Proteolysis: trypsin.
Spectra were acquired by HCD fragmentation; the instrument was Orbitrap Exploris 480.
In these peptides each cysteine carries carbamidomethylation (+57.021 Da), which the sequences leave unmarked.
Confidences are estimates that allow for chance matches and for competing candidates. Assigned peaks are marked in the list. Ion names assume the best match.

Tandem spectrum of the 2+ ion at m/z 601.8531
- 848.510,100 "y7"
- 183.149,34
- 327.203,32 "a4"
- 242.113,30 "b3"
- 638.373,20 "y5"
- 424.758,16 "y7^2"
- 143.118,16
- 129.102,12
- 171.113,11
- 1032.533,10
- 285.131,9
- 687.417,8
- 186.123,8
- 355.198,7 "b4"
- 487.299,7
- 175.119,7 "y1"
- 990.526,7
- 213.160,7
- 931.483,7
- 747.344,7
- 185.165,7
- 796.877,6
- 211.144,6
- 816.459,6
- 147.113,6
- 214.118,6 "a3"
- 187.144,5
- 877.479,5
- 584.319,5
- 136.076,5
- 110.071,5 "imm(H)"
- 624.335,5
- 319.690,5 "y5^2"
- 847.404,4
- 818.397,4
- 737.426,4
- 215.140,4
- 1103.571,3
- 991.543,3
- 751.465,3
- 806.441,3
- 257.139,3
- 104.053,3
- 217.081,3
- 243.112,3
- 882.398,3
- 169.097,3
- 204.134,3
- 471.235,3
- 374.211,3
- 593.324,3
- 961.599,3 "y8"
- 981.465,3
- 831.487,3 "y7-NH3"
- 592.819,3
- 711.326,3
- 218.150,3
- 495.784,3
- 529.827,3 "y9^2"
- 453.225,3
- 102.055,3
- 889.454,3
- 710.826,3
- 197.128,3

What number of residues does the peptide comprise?
11 residues.

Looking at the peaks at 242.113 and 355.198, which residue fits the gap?
Between the peaks lies a gap of 113.085, matching leucine or isoleucine (L/I), for which the residue mass is 113.084.

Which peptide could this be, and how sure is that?
#1 SGPIPLPTHKR [confident]

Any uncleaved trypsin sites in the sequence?
1, on the C-terminal side of K10.